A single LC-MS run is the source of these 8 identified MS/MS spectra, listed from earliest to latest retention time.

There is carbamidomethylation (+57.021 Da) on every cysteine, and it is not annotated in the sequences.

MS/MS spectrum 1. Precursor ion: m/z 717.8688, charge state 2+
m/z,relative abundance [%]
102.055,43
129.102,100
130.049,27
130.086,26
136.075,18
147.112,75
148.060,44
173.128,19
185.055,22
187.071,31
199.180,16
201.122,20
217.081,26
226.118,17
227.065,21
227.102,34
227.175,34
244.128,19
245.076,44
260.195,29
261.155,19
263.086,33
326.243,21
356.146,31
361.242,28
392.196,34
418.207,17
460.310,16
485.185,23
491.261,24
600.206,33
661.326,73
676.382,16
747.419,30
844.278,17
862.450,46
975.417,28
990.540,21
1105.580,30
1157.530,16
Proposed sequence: ISEDKDASEVTIK
Assignment confidence: 99%
Modified residues: none
Species: Mytilus edulis
Peaks accounted for: 147.112 y1+ | 260.195 y2+ | 361.242 y3+ | 460.310 y4+ | 676.382 y6+ | 747.419 y7+ | 862.450 y8+ | 990.540 y9+ | 1105.580 y10+ | 661.326 y12++ | 201.122 b2+ | 975.417 b9+ | 129.102 y1-H2O+ | 130.086 y1-NH3+ | 1157.530 b11-H2O+ | 173.128 a2+ | 102.055 imm E

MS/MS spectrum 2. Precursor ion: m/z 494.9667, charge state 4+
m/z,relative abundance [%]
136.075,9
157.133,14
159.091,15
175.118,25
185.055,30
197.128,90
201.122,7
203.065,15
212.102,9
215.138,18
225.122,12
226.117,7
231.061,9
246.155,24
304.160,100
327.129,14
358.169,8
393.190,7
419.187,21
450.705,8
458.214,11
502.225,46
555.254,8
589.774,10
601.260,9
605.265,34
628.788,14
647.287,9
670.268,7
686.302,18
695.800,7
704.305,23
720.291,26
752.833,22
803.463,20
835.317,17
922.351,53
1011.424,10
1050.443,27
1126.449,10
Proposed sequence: EIDDPNDKKSDDWDER
Assignment confidence: 99%
Modified residues: none
Species: Mytilus edulis
Peaks accounted for: 175.118 y1+ | 304.160 y2+ | 419.187 y3+ | 605.265 y4+ | 720.291 y5+ | 835.317 y6+ | 922.351 y7+ | 1050.443 y8+ | 589.774 y9++ | 647.287 y10++ | 704.305 y11++ | 752.833 y12++ | 502.225 y12+++ | 695.800 y11-NH3++ | 225.122 b2-H2O+ | 215.138 a2+ | 185.055 internal SD-H2O | 203.065 internal SD | 212.102 internal PN | 231.061 internal DD | 327.129 internal DPN | 358.169 internal NDK | 159.091 imm W

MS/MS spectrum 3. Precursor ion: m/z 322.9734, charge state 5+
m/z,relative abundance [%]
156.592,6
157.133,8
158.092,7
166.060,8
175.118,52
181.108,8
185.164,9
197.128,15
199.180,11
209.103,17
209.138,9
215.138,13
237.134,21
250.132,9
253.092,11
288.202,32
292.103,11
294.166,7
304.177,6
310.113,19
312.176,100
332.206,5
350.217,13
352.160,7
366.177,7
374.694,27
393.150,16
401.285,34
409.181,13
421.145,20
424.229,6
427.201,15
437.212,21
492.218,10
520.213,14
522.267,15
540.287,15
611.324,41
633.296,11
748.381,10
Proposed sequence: EGDHVLLVHAIDHR
Assignment confidence: 99%
Modified residues: none
Species: Mytilus edulis
Peaks accounted for: 175.118 y1+ | 312.176 y2+ | 156.592 y2++ | 427.201 y3+ | 540.287 y4+ | 611.324 y5+ | 748.381 y6+ | 374.694 y6++ | 250.132 y6+++ | 424.229 y7++ | 158.092 y1-NH3+ | 294.166 y2-H2O+ | 366.177 y6-NH3++ | 421.145 b4-H2O+ | 520.213 b5-H2O+ | 633.296 b6-H2O+ | 181.108 internal HA-CO | 209.103 internal HA | 209.138 internal HV-CO | 237.134 internal HV | 253.092 internal DH | 310.113 internal GDH | 350.217 internal HVL | 352.160 internal DHV | 409.181 internal GDHV | 437.212 internal HAID

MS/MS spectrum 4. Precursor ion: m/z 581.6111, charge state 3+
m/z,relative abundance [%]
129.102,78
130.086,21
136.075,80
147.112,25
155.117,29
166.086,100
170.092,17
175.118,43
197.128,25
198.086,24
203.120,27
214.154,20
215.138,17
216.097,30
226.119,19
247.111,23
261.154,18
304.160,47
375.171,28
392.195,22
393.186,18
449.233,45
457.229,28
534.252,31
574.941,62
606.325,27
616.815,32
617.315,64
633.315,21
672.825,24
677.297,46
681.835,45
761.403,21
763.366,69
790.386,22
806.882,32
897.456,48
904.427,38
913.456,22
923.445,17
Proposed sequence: VM[+15.9949]QLEGGDPGHTIMNK
Assignment confidence: 90%
Modified residues: oxidation on M2
Species: Mytilus edulis
Peaks accounted for: 147.112 y1+ | 261.154 y2+ | 392.195 y3+ | 606.325 y5+ | 897.456 y8+ | 449.233 y8++ | 247.111 b2+ | 375.171 b3+ | 129.102 y1-H2O+ | 130.086 y1-NH3+

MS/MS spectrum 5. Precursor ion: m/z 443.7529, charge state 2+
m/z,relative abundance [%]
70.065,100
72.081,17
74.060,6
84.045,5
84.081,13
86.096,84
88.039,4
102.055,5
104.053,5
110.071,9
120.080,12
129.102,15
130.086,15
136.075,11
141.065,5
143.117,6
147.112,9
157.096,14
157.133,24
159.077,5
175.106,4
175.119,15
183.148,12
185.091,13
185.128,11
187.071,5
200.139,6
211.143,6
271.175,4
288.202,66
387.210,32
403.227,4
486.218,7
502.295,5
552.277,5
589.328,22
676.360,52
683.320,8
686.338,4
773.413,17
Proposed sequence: LPSSVDLR
Assignment confidence: 99%
Modified residues: none
Species: Mytilus edulis
Peaks accounted for: 175.119 y1+ | 288.202 y2+ | 403.227 y3+ | 502.295 y4+ | 589.328 y5+ | 676.360 y6+ | 773.413 y7+ | 387.210 y7++ | 211.143 b2+ | 271.175 y2-NH3+ | 183.148 a2+ | 157.096 internal PS-CO | 185.091 internal PS | 486.218 internal PSSVD | 70.065 imm P | 72.081 imm V | 86.096 imm L/I | 88.039 imm D

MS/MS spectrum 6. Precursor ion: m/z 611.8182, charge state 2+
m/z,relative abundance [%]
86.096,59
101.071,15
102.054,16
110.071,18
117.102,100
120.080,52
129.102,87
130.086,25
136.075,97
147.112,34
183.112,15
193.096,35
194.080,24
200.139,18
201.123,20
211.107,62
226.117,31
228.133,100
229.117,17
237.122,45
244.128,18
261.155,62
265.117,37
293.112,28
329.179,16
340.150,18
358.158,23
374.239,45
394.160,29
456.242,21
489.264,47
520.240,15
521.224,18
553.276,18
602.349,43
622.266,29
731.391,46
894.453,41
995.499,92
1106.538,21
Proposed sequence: VQTYELDLNK
Assignment confidence: 99%
Modified residues: none
Peaks accounted for: 147.112 y1+ | 261.155 y2+ | 374.239 y3+ | 489.264 y4+ | 602.349 y5+ | 731.391 y6+ | 894.453 y7+ | 995.499 y8+ | 228.133 b2+ | 329.179 b3+ | 129.102 y1-H2O+ | 130.086 y1-NH3+ | 244.128 y2-NH3+ | 1106.538 y9-NH3+ | 553.276 y9-H2O++ | 211.107 b2-NH3+ | 200.139 a2+ | 201.123 internal LD-CO | 229.117 internal LD | 237.122 internal TY-CO | 265.117 internal TY | 293.112 internal YE | 340.150 internal ELD-H2O | 358.158 internal ELD | 394.160 internal TYE | 456.242 internal LDLN | 521.224 internal YELD | 86.096 imm L/I | 101.071 imm Q | 102.054 imm E | 136.075 imm Y

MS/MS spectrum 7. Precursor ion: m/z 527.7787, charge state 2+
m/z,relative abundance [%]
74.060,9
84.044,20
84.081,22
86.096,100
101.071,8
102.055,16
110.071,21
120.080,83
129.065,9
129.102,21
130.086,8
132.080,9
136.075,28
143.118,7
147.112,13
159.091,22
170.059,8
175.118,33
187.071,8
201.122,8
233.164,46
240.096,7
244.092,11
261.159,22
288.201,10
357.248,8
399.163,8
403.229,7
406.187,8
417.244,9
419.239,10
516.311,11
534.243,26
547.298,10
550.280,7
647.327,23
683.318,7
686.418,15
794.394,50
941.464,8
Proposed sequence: LFFIQACR
Assignment confidence: 98%
Modified residues: only the fixed ones
Peaks accounted for: 175.118 y1+ | 406.187 y3+ | 534.243 y4+ | 647.327 y5+ | 794.394 y6+ | 941.464 y7+ | 261.159 b2+ | 233.164 a2+ | 84.044 imm Q-NH3 | 86.096 imm L/I | 101.071 imm Q | 120.080 imm F

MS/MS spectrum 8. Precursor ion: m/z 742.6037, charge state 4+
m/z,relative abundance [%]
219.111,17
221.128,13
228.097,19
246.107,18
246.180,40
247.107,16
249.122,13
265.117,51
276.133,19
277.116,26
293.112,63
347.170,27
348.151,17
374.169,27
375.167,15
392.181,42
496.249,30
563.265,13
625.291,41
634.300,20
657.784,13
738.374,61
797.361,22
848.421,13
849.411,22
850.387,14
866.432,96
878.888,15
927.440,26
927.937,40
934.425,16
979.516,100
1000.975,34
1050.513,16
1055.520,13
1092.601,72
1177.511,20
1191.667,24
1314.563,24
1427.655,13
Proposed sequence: SGTFQAFEVFGQQLLHNEHYASDDVK
Assignment confidence: 90%
Modified residues: none
Species: Mytilus edulis
Peaks accounted for: 246.180 y2+ | 563.265 y5+ | 634.300 y6+ | 797.361 y7+ | 934.425 y8+ | 1177.511 y10+ | 1314.563 y11+ | 657.784 y11++ | 927.440 y16++ | 1000.975 y17++ | 1050.513 y18++ | 246.107 b3+ | 1427.655 b13+ | 228.097 b3-H2O+ | 375.167 b4-H2O+ | 347.170 internal FQA | 927.937 y16++ iso1

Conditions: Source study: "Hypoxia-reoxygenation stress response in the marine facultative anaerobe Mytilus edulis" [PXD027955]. The origin of the sample is Mytilus edulis. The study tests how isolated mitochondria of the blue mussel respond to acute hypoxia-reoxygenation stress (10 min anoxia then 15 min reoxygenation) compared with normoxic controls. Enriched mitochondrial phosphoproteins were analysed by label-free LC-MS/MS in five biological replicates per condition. Conditions of this sample: material: digestive gland mitochondria; extract: phosphoprotein enrichment; treatment: hypoxia-reoxygenation (10 min anoxia, 15 min reoxygenation). Protein cleavage by trypsin. Instrument for these spectra: Q Exactive.